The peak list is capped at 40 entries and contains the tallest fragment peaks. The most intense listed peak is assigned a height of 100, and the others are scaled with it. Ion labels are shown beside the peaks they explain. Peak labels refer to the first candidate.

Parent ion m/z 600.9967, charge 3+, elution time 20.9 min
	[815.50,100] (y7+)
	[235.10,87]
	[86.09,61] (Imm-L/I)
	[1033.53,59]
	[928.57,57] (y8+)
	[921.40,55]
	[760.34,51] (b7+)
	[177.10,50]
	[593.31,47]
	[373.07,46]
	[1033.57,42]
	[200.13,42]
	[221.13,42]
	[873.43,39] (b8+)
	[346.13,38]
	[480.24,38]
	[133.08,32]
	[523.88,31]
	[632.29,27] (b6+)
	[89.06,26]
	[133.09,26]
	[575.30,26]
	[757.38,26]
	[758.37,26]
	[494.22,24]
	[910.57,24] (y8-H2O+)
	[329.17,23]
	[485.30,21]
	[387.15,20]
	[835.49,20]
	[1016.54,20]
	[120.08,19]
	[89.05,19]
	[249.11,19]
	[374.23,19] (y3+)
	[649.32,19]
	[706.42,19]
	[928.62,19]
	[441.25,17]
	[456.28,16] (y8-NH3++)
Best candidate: (+57.02)-AVTTSDQILNTLLNLK [35%]; else something unlisted [65%]
Measured neutral mass: 1799.968 Da

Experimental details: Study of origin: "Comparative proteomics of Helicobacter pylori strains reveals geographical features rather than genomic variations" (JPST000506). Conditions of this sample: organism: Helicobacter pylori. The proteins had been digested by trypsin.